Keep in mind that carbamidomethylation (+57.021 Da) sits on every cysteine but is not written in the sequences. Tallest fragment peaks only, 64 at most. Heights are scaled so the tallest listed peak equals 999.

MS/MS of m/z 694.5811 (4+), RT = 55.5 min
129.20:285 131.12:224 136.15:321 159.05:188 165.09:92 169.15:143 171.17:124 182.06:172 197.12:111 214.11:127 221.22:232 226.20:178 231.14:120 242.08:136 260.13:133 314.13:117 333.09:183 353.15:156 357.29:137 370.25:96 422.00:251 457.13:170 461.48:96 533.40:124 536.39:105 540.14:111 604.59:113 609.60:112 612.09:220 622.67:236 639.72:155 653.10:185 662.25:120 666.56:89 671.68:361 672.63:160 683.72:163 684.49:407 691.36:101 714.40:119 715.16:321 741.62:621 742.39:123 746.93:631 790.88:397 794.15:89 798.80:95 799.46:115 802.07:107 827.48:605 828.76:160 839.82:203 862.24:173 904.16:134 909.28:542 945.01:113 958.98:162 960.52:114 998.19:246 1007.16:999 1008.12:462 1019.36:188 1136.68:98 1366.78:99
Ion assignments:
- y2, 333.09
- y4, 533.40
- y5, 662.25
- y6, 799.46
- y12^2+, 684.49
- y13^2+, 741.62
- y14^2+, 798.80
- y15^2+, 827.48
- y16^2+, 909.28
- y18^2+, 1007.16
- y18^3+, 671.68
- y20^3+, 746.93
- y21^3+, 790.88
- b3, 260.13
- y1-H2O, 129.20
- b3-H2O, 242.08
- a2, 131.12
- immonium Y, 136.15
ID: SATFMPKPVYGDNGSGMHVHQ[Deamidated]SIWK (prob. 0.65); else SATFMPKPVYGDN[Deamidated]GSGMHVHQSIWK (prob. 0.30)
Positional isomers that this scan does not fully resolve.
Source protein: Glutamine synthetase (glnA, A0A1S1P5A7) | Protein's organism: Methylorubrum extorquens | Neutral mass: 2774.295 Da

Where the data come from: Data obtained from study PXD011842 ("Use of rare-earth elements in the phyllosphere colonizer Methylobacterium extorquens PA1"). The sample originates from Methylorubrum extorquens PA1. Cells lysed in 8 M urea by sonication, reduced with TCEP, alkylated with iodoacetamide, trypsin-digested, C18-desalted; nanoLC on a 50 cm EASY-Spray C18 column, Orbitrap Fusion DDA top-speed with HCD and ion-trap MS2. The digest was prepared with trypsin. Mass spectrometer: Orbitrap Fusion. Fragmentation method: HCD. Expect fragment mass errors of up to 0.5 m/z.